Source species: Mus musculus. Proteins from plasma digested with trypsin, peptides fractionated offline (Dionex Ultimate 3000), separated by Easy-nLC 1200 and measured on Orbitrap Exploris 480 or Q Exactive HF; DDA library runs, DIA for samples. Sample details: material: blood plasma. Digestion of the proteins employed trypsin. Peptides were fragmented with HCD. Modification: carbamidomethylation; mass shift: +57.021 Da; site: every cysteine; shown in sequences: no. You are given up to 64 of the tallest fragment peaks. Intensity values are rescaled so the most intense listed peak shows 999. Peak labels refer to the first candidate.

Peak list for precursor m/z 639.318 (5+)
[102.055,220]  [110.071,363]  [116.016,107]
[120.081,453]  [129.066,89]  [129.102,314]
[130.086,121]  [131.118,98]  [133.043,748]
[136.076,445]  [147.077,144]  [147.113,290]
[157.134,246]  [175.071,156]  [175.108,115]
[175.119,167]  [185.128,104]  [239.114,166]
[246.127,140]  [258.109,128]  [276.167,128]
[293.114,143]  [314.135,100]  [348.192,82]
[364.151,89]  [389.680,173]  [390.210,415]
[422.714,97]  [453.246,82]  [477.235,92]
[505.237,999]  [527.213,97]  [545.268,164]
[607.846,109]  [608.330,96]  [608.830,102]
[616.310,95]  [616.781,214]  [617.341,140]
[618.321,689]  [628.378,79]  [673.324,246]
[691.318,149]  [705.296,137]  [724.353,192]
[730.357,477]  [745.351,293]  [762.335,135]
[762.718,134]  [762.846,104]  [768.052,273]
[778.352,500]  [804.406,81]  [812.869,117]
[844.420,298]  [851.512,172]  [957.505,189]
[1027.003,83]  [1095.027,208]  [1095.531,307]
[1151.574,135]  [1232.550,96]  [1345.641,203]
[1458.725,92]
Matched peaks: no assignments
Candidate: not identified